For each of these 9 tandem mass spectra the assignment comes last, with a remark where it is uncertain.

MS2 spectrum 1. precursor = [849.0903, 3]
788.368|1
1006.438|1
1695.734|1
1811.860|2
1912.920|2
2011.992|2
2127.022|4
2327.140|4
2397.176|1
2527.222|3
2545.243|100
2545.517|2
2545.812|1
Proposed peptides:
- FASLDVTHAALVNSLW(diox)HFGGNEK (low)
Annotated peaks: y7 = 788.368 | y8 = 1006.438 | y16 = 1811.860 | y17 = 1912.920 | y18 = 2011.992 | y19 = 2127.022 | y21 = 2327.140 | precursor = 2545.243

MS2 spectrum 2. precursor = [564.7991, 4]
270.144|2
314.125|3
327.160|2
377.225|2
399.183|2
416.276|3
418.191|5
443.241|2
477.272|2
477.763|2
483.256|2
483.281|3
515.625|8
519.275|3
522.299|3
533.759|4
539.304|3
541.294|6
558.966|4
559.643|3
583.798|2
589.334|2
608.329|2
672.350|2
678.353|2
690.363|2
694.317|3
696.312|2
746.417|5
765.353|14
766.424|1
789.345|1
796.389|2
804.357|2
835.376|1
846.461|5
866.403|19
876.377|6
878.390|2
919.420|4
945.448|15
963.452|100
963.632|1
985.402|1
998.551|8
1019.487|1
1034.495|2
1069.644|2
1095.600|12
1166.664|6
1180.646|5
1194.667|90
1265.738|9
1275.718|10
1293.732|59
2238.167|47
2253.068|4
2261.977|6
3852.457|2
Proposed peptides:
- K(lac)FGKHGGTIPVVPTAEFQDR (very low)
- KFGK(lac)HGGTIPVVPTAEFQDR (very low)
Annotated peaks under the best match: internal PTA = 270.144 | b10-H2O^2+ = 539.304 | y5 = 694.317 | b14^2+ = 746.417 | y6 = 765.353 | b16^2+ = 846.461 | y7 = 866.403 | y8-H2O = 945.448 | y8 = 963.452 | b9 = 998.551 | b10 = 1095.600 | a11 = 1166.664 | b11 = 1194.667 | a12 = 1265.738 | b12-H2O = 1275.718 | b12 = 1293.732

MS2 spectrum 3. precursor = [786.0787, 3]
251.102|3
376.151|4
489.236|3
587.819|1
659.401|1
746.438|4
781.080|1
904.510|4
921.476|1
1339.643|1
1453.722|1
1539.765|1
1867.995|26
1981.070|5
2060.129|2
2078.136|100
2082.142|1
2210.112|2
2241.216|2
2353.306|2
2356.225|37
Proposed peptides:
- DYPLPDVAHVTMLSASQK(lac)ALK (high)
Annotated peaks: a2 = 251.102 | b3 = 376.151 | b4 = 489.236 | y5 = 659.401 | y6 = 746.438 | y8 = 904.510 | b12 = 1339.643 | b14 = 1539.765 | y17 = 1867.995 | y18 = 1981.070 | y19-H2O = 2060.129 | y19 = 2078.136 | b20 = 2210.112 | y20 = 2241.216 | precursor = 2356.225

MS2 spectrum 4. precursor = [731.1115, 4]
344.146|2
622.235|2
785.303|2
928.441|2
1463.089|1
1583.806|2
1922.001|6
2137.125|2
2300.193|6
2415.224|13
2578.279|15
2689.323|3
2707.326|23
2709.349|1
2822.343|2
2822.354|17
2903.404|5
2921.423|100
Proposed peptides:
- VDEYDYSKPIQGQQK(hib)KPFGEHWR (very low)
- VDEYDYSKPIQGQQKK(hib)PFGEHWR (very low)
Annotated peaks under the best match: b3 = 344.146 | b5 = 622.235 | b6 = 785.303 | y7 = 928.441 | y12 = 1583.806 | y15 = 1922.001 | y17 = 2137.125 | y18 = 2300.193 | y19 = 2415.224 | y20 = 2578.279 | y21-H2O = 2689.323 | y21 = 2707.326 | y22 = 2822.354 | precursor = 2921.423

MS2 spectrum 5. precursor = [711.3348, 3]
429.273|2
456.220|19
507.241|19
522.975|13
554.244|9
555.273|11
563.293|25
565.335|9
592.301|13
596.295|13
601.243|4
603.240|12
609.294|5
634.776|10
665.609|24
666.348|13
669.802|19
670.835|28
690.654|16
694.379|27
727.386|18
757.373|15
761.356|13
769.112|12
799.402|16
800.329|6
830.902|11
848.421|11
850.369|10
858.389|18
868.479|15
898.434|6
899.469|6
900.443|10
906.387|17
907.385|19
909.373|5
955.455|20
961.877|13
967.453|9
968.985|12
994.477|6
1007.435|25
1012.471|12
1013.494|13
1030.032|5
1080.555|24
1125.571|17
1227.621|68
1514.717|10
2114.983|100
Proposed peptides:
- GW(kyn)HAVIETNLTGTFYMC(cam)K (very low)
Annotated peaks: b5 = 555.273 | b10^2+ = 563.293 | y4 = 601.243 | b14-H2O^2+ = 757.373 | b8 = 898.434 | y7 = 906.387 | y7 13C = 907.385 | b9-H2O = 994.477 | y8 = 1007.435 | b9 = 1012.471 | b10 = 1125.571 | b14-NH3 = 1514.717

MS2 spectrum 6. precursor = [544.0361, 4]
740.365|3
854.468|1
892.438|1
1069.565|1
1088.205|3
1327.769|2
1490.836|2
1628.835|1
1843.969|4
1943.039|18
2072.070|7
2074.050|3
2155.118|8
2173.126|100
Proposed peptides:
- TEVHESYYK(hib)HLKPLQSK (very low)
- TEVHESYYKHLK(hib)PLQSK (very low)
- TEVHESYYKHLKPLQSK(hib) (very low)
Annotated peaks under the best match: y10 = 1327.769 | y11 = 1490.836 | y14 = 1843.969 | y15 = 1943.039 | y16 = 2072.070 | precursor = 2173.126

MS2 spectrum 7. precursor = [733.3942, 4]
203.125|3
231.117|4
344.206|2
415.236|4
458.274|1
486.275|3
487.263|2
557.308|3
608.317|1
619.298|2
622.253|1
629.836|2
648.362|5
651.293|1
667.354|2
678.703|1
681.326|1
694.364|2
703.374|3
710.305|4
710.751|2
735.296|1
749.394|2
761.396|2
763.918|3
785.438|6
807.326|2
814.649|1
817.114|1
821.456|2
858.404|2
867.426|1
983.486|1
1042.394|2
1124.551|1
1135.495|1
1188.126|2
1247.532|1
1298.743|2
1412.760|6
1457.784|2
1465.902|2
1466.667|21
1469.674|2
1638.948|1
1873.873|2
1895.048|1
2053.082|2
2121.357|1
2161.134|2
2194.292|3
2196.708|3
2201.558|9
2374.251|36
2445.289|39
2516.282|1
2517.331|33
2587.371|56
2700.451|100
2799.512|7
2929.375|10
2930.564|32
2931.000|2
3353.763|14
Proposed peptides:
- MVLAAAGGVEHQQLLDLAQK(lac)HLSSVSR (high)
Annotated peaks: a2 = 203.125 | b2 = 231.117 | b3 = 344.206 | b4 = 415.236 | b5 = 486.275 | b6 = 557.308 | y6 = 648.362 | b14-H2O^2+ = 694.364 | b14^2+ = 703.374 | y7 = 785.438 | y12 = 1412.760 | y14 = 1638.948 | y16 = 1895.048 | y18 = 2161.134 | y21 = 2374.251 | y22 = 2445.289 | y23 = 2516.282 | y24 = 2587.371 | y25 = 2700.451 | y26 = 2799.512 | precursor = 2930.564

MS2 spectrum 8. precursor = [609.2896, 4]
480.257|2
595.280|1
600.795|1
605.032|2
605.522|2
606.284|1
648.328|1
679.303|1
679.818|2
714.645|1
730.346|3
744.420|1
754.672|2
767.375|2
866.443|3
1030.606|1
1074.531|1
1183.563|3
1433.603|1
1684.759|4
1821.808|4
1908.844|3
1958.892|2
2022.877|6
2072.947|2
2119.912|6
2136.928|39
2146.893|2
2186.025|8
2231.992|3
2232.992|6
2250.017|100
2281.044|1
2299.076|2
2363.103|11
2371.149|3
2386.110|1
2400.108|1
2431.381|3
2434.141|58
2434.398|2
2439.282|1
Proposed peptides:
- ALLNNSHYYHM(ox)AHGK(hib)DFASR (high)
Annotated peaks: y4 = 480.257 | y5 = 595.280 | precursor-NH3^4+ = 605.032 | y11^2+ = 679.818 | y7 = 866.443 | y9 = 1074.531 | y13 = 1684.759 | y14 = 1821.808 | y15 = 1908.844 | y16-CH4SO = 1958.892 | y16 = 2022.877 | y17-NH3 = 2119.912 | y17 = 2136.928 | y18-CH4SO = 2186.025 | y18-H2O = 2231.992 | y18-NH3 = 2232.992 | y18 = 2250.017 | y19 = 2363.103 | precursor = 2434.141

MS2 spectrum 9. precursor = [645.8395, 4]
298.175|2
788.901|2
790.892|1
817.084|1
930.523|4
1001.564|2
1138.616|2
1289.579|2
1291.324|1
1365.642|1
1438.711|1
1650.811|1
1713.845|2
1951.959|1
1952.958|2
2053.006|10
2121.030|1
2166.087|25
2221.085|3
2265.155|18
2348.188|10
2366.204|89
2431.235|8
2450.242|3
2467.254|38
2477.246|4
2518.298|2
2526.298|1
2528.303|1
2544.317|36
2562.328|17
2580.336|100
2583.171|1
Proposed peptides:
- LTTVLTTHHHWDHAGGNEK(hib)LVK (moderate)
Annotated peaks: b3-H2O = 298.175 | y13^2+ = 788.901 | y8 = 930.523 | y9 = 1001.564 | y10 = 1138.616 | b14 = 1650.811 | y14 = 1713.845 | y16 = 1951.959 | y16 13C = 1952.958 | y17 = 2053.006 | y18 = 2166.087 | y19 = 2265.155 | y20-H2O = 2348.188 | y20 = 2366.204 | y21-NH3 = 2450.242 | y21 = 2467.254 | precursor = 2580.336

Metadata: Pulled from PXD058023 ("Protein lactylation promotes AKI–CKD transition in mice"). Origin (species): Mus musculus. Protease: trypsin. The data come from timsTOF Pro. Charge deconvolution was applied to those fragments whose charge was readable.